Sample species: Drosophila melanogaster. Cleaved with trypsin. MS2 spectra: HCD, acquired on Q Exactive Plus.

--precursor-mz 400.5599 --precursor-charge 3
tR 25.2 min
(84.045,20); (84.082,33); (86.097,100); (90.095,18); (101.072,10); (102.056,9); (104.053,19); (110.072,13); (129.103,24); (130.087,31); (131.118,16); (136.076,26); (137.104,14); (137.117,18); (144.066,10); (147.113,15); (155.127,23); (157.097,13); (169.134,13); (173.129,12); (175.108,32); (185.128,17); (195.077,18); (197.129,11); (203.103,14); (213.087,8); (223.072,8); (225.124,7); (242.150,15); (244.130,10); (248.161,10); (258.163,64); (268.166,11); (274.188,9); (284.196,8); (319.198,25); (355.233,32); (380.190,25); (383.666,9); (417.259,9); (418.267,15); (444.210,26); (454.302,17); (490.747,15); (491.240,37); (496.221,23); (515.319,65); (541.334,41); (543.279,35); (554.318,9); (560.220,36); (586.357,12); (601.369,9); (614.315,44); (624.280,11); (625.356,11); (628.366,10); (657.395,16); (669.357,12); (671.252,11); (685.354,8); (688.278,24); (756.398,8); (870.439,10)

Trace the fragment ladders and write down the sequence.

The precursor is at m/z 400.5599, its charge is 3+, and its neutral mass is 1198.658 Da.

Take water plus a proton (19.018) as the start and read the y series from the C-terminus:
y1 147.113: +128.095 = K
y2 248.161: +101.048 = T
y3 319.198: +71.037 = A
y4 418.267: +99.069 = V
y5 515.319: +97.052 = P
y6 586.357: +71.038 = A
y7 657.395: +71.038 = A
The gap from the last y ion to the whole peptide (MH+) is 542.27, which corresponds to an open gap

Reading the b ions from the N-terminus, with a proton (1.007) as the start:
b2 244.130: +243.123 = maybe D + K, or R + S; order not shown
b4 444.210: +200.080 = maybe A + E; order not shown
b5 543.279: +99.069 = V
b6 614.315: +71.036 = A
b7 685.354: +71.039 = A

From these steps alone: [243.123][200.080]VAAPVATK.

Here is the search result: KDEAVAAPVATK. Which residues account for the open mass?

243.123: KD, 243.122 by calculation
200.080: EA, 200.080 by calculation
Its calculated mass is 1198.656 Da, and the precursor gives 1198.658.

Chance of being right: 99%
Peak annotations: y_1 +K at 147.11; y_2 +T at 248.16; y_3 +A at 319.20; y_4 +V at 418.27; y_5 +P at 515.32; y_5++ at 258.16; y_6 +A at 586.36; y_7 +A at 657.40; b_2 +KD at 244.13; b_4 +EA at 444.21; b_5 +V at 543.28; b_6 +A at 614.32; b_7 +A at 685.35; y_1-H2O at 129.10; y_1-NH3 at 130.09; internal AVA at 242.15; internal APV at 268.17; imm. E-H2O at 84.05; imm. K-NH3 at 84.08; imm. E at 102.06